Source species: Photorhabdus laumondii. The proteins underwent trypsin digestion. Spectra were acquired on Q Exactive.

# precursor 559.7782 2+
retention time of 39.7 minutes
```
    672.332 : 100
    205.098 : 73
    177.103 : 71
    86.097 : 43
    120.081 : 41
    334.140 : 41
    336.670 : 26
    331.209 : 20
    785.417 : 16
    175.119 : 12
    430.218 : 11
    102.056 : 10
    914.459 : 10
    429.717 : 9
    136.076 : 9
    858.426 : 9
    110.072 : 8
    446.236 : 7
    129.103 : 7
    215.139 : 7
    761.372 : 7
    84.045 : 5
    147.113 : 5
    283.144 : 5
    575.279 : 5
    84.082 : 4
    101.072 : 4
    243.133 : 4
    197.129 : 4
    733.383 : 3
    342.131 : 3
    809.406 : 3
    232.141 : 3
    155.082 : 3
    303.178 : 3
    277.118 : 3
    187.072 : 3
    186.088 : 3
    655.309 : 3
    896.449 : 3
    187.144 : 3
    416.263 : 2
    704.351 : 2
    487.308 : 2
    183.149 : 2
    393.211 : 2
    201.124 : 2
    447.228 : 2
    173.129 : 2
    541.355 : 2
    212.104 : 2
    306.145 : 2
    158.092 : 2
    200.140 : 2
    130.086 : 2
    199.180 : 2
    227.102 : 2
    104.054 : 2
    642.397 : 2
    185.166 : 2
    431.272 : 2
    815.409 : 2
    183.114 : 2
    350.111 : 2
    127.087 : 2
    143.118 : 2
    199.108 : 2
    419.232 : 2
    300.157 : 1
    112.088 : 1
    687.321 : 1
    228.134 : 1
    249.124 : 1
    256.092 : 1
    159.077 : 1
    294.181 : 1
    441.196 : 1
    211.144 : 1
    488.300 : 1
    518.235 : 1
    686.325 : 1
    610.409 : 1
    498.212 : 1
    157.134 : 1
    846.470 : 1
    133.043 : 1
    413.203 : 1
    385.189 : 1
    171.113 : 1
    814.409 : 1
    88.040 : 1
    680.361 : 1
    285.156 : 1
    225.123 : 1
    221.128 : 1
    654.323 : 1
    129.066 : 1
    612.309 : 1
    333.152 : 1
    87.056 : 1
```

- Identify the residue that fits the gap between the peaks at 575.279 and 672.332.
  The gap is 97.053, which matches proline (P), residue mass 97.053.

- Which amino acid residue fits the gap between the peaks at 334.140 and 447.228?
  Delta = 113.088; match: leucine or isoleucine (L/I) (residue mass 113.084).

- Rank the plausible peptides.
  GFELPEDVGR (confident, 99%)

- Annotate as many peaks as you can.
  175.119 = y(1)+ +R | 232.141 = y(2)+ +G | 331.209 = y(3)+ +V | 446.236 = y(4)+ +D | 575.279 = y(5)+ +E | 672.332 = y(6)+ +P | 336.670 = y(6)++ | 785.417 = y(7)+ +L | 393.211 = y(7)++ | 914.459 = y(8)+ +E | 205.098 = b(2)+ +GF | 334.140 = b(3)+ +E | 447.228 = b(4)+ +L | 158.092 = y(1)-NH3+ | 654.323 = y(6)-H2O+ | 896.449 = y(8)-H2O+ | 655.309 = b(6)-H2O+ | 177.103 = a(2)+ | 306.145 = a(3)+ | 419.232 = a(4)+ | 183.149 = LP-CO internal | 199.108 = PE-CO internal | 211.144 = LP internal | 215.139 = EL-CO internal | 225.123 = EL-H2O internal | 227.102 = PE internal | 243.133 = EL internal | 249.124 = FE-CO internal | 277.118 = FE internal | 342.131 = PED internal | 441.196 = PEDV internal | 498.212 = PEDVG internal | 84.045 = imm E-H2O | 86.097 = imm L/I | 88.040 = imm D | 102.056 = imm E | 112.088 = imm R-NH3 | 120.081 = imm F

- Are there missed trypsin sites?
  No missed sites.

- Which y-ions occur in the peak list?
  y1, y2, y3, y4, y5, y6, y7 and y8.

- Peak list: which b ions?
  b2, b3 and b4.

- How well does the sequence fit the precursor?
  By calculation the m/z is 559.7775, which means an error of +1.3 ppm.